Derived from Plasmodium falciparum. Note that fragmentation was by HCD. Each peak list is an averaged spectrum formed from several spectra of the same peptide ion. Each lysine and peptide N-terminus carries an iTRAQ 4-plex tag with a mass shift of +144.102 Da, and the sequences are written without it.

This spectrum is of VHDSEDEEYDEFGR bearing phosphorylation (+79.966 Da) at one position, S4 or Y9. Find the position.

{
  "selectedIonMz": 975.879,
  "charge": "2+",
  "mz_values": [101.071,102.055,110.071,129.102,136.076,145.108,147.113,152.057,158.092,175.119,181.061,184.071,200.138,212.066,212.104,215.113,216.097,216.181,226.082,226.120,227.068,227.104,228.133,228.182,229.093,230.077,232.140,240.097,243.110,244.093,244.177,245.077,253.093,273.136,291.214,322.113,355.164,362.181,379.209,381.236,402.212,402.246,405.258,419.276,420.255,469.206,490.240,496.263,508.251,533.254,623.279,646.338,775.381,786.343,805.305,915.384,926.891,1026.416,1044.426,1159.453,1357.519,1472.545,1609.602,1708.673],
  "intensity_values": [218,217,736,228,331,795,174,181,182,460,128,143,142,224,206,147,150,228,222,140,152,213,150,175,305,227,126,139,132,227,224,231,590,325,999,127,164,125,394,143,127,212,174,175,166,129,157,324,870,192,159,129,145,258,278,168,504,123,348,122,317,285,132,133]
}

Agreement with y6 at 786.343, y7 at 915.384 and y8 at 1044.426 is found for S4 but not for Y9. Answer: S4 (VHDS[Phospho]EDEEYDEFGR).

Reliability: near certain, 99%
Fragment annotation:
175.119: y1
232.140: y2
379.209: y3
508.251: y4
623.279: y5
786.343: y6
915.384: y7
1044.426: y8
1159.453: y9
244.177: b1
381.236: b2
496.263: b3
158.092: y1-NH3
215.113: y2-NH3
362.181: y3-NH3
490.240: y4-H2O
1026.416: y8-H2O
1357.519: y11-H3PO4
1472.545: y12-H3PO4
1609.602: y13-H3PO4
805.305: y13-H3PO4++
216.181: a1
926.891: precursor-H3PO4++
227.068: int ED-H2O
245.077: int ED
253.093: int HD
102.055: E immonium
110.071: H immonium
136.076: Y immonium
145.108: cleaved tag